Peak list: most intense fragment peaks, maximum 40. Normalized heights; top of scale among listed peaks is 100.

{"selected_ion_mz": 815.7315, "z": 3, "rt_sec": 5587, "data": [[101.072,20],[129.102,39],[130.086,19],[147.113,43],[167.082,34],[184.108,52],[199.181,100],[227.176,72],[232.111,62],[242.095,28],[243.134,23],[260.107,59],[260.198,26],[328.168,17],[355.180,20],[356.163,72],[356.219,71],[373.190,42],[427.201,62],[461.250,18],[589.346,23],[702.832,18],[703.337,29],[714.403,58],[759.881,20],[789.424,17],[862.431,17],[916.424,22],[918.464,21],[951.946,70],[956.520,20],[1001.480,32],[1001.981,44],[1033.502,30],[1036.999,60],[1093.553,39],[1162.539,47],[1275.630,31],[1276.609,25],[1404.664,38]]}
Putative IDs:
* QMIAVADENQN[Deamidated]HHLEPEEVLK (confidence 0.35)
* QMIAVADEN[Deamidated]QNHHLEPEEVLK (confidence 0.30)
* QMIAVADENQ[Deamidated]NHHLEPEEVLK (confidence 0.20)
Same sequence; the site is what is uncertain.
Organism: Homo sapiens
Ion assignments, taking the likeliest candidate: 356.163 = b(3)-NH3+, 951.946 = y(16)++, 232.111 = a(2)+, 427.201 = b(4)-NH3+, 1036.999 = y(18)++, 260.107 = b(2)+, 714.403 = y(6)+, 1001.981 = y(17)++ iso1, 147.113 = y(1)+, 373.190 = b(3)+, 129.102 = y(1)-H2O+, 1001.480 = y(17)++, 242.095 = b(2)-H2O+, 260.198 = y(2)+, 243.134 = internal-LE, 916.424 = y(15)++, 355.180 = b(3)-H2O+, 101.072 = a(1)+, 130.086 = y(1)-NH3+
Further peaks fit a co-eluting peptide: IIEIEDEAEKWQK, charge 2, m/z 815.92; its peaks: 227.176 = b(2)+, 356.219 = b(3)+, 461.250 = y(3)+, 589.346 = y(4)+, 789.424 = y(6)+, 918.464 = y(7)+, 1033.502 = y(8)+, 1162.539 = y(9)+, 1275.630 = y(10)+, 1404.664 = y(11)+

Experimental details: Taxon: Homo sapiens. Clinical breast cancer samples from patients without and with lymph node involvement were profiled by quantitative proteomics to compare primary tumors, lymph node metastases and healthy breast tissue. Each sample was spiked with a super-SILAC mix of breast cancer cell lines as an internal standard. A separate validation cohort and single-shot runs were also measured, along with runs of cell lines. Sample conditions: material: cell line. The protease here was trypsin. Peptides were fragmented with HCD.